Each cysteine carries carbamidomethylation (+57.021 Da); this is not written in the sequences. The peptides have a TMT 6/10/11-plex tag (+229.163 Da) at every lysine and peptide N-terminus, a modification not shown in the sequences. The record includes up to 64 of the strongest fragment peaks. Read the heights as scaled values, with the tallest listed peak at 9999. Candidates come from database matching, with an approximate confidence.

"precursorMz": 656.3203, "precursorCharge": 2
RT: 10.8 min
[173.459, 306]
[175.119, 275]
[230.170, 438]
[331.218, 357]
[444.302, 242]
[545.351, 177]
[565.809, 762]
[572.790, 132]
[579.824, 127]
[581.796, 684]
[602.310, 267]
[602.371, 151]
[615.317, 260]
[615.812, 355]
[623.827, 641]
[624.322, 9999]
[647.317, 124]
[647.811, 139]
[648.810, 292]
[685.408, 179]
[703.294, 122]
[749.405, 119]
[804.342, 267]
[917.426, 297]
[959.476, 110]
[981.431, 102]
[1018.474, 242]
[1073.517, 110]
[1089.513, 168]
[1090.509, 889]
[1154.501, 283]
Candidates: {"TITGM(+15.99)CNNR": "90%"}
Elemental formula: C48[13C]4H91N16[15N]O18S2; Calculated monoisotopic mass: 1310.6274 Da; Error: -1.0 ppm; Matched intensity: 70%; Bond coverage: 6 of 8; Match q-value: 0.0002; Source protein: Myeloperoxidase (MPO, P05164); Protein positions: 175-183; Precursor neutral mass: 1310.626 Da
Peak assignments: y1 at 175.119; tag ion at 230.170; b1 at 331.218; b2 at 444.302; b3 at 545.351; b4 at 602.371; precursor-CH4SO 2+ at 624.322; precursor-H2O 2+ at 647.317; precursor-NH3 2+ at 647.811; b5-CH4SO at 685.408; y6-CH4SO at 703.294; b5 at 749.405; y7-CH4SO at 804.342; y8-CH4SO at 917.426; b7-CH4SO at 959.476; y8 at 981.431

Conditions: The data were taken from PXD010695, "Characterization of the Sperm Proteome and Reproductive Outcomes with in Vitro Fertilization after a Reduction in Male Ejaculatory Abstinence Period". Source organism: Homo sapiens. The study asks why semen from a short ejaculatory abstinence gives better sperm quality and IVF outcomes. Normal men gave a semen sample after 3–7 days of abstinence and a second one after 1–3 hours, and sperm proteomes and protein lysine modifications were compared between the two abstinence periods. Experimental condition: material: sperm from semen; clinical group: normal. Proteins were subjected to digestion with trypsin. Run on Orbitrap Fusion, fragmented with HCD.